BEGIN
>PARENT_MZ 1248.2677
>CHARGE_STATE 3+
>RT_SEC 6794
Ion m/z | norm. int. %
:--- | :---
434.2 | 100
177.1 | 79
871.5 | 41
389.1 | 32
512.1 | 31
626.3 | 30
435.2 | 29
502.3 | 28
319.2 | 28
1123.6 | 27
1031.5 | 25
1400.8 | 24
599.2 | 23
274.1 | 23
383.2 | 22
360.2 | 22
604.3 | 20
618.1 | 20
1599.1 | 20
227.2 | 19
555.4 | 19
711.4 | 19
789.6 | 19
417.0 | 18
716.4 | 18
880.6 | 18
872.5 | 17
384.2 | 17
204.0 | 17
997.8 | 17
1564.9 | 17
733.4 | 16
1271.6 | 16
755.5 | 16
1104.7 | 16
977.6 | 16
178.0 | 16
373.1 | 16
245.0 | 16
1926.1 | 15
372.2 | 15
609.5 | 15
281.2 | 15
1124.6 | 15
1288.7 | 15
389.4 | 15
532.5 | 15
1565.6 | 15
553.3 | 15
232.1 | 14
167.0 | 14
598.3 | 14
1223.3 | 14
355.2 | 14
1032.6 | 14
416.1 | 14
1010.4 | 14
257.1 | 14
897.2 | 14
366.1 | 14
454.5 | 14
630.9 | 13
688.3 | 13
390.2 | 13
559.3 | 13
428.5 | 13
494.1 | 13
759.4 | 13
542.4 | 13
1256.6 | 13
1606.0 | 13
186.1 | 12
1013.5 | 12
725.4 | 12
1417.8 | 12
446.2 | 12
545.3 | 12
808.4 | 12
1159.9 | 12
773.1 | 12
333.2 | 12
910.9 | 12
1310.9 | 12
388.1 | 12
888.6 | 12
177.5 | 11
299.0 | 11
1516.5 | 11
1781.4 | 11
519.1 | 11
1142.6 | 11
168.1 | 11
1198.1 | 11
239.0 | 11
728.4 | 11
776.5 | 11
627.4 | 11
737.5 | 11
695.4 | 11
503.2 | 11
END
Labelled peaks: {"a1": 177.1, "b2": 319.2, "y3": 383.2, "b3": 434.2, "b3 13C": 435.2, "y4": 512.1, "b5": 604.3, "y5": 627.4, "b6-17": 716.4, "b6": 733.4, "y7": 871.5, "y7 13C": 872.5, "y8-18": 1013.5, "y8": 1031.5, "y8 13C": 1032.6, "b9": 1123.6, "b9 13C": 1124.6, "y9-17 or y29(3+)": 1142.6, "y22(2+)": 1310.9, "y11": 1400.8, "y27(2+)": 1599.1}
Candidate: (cam)-FNDLGEENFQGLVLIAFSQYLQQC(cam)PFDEHVK, medium, 70%
Measured neutral mass: 3741.781 Da

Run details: The sample was digested using trypsin. The fragments were produced by HCD. The fragment scans are low resolution (about ±0.5 m/z).